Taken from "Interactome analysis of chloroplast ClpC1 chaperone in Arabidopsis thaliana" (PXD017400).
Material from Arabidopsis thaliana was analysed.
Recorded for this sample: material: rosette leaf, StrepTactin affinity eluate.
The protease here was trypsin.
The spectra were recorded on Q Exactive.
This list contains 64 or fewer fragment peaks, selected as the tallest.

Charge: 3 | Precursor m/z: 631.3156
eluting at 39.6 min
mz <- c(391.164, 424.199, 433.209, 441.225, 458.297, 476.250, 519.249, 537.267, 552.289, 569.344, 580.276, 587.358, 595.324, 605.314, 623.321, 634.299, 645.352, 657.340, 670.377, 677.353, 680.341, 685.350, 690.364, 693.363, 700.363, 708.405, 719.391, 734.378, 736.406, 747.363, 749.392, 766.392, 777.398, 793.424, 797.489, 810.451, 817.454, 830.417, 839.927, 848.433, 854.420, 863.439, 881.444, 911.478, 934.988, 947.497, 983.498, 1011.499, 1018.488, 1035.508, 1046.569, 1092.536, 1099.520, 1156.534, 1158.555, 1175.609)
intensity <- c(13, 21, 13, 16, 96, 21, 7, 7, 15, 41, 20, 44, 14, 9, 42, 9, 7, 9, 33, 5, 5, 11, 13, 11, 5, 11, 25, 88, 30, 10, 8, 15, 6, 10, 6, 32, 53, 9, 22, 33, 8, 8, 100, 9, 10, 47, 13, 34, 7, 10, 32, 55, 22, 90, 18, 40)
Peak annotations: y4 at 458.297; y6 at 734.378; y7 at 881.444; y7++ at 441.225; y8 at 1099.520; y9 at 1156.534; b4 at 476.250; b5 at 623.321; b6 at 736.406; b7 at 793.424; b8 at 1011.499; b9 at 1158.555; y6-CH4SO at 670.377; y7-H2O at 863.439; y9-CH4SO at 1092.536; b5-H2O at 605.314; a5 at 595.324; a6 at 708.405; a8 at 983.498
Proposed sequence: AKEFFLGW[Dioxidation]FM[Oxidation]EPLTK
Match confidence: 90%
PTMs: dioxidation on W8 and oxidation on M10
Elemental formula: C91H130N18O24S
Theoretical neutral mass: 1890.9226 Da
Intensity explained: 53%
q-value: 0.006
Observed mass: 1890.925 Da
Order not shown by the fragments: A1-F4, M10-E11, P12-K15